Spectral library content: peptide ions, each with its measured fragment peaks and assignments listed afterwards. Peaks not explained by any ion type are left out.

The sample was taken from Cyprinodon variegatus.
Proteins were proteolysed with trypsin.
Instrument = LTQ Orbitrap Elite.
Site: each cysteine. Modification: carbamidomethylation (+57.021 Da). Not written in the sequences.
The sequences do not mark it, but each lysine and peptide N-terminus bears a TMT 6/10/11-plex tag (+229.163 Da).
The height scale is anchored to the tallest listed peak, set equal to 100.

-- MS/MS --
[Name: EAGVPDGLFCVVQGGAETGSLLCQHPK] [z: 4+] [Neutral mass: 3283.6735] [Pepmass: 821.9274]
#m/z (Th);INTENSITY;Annotation
473.3282;100;y2
586.3397;79;b4
855.4401;61;b7
968.5242;49;b8
120.0809;24;imm(F)
558.3447;20;a4
230.1704;18;whole tag
798.4202;17;b6
610.3879;17;y3
376.2762;17;y1
270.1082;16;int(PDG)
487.2714;16;b3
232.1114;14;int(CV-CO)
213.0872;12;int(PD)
898.4755;12;y5
133.0431;8;imm(C(cam))
940.5244;8;a8
426.1571;7;int(CQH)
1115.5931;7;b9
260.1072;7;int(CV)
1268.6914;6;y9
186.0874;6;int(QG)
449.7443;5;y5²⁺
110.0704;5;imm(H)
359.2133;5;b1
1011.5605;5;y6
228.1349;5;int(VQ)
308.1069;4;int(FC)
258.1086;4;int(GAE)
280.1117;4;int(FC-CO)
Conf.: 99%

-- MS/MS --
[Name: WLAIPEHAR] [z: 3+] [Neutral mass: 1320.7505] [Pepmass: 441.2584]
#m/z (Th);INTENSITY;Annotation
529.3333;100;b2
609.3103;80;y5
416.2498;75;b1
600.3704;67;b3
230.1701;41;whole tag
501.3386;37;a2
175.1192;36;y1
383.2152;32;y3
110.0712;26;imm(H)
512.2573;25;y4
388.2548;20;a1
366.1885;17;y3-NH3
572.3763;12;a3
267.1086;11;int(EH)
364.1618;11;int(PEH)
209.1035;11;int(HA)
246.1560;10;y2
592.2831;10;y5-NH3
249.0983;9;int(EH-H2O)
494.2482;8;y4-H2O
199.1078;7;int(PE-CO)
192.1112;5;y3²⁺
112.0870;4;imm(R-NH3)
181.1081;4;int(HA-CO)
435.1979;4;int(PEHA)
158.0923;4;y1-NH3
227.1027;3;int(PE)
713.4552;3;b4
320.1353;3;int(EHA-H2O)
229.1296;3;y2-NH3
338.1456;3;int(EHA)
Conf.: 99%

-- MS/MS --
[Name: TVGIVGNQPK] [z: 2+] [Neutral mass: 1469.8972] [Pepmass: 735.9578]
#m/z (Th);INTENSITY;Annotation
230.1702;100;whole tag
473.3286;83;y2
487.3079;54;b3
600.3914;53;b4
331.2180;43;b1
1470.9016;37;precursor
572.3973;25;a4
303.2230;25;a1
870.5191;22;b7
699.4589;19;b5
430.2867;18;b2
402.2915;18;a2
772.4487;17;y5
376.2755;11;y1
584.3596;11;y3-NH3
998.5765;11;b8
756.4798;8;b6
1041.6190;8;y8
970.5840;8;a8
842.5254;7;a7
715.4240;6;y4
755.4197;5;y5-NH3
698.3954;3;y4-NH3
Conf.: 99%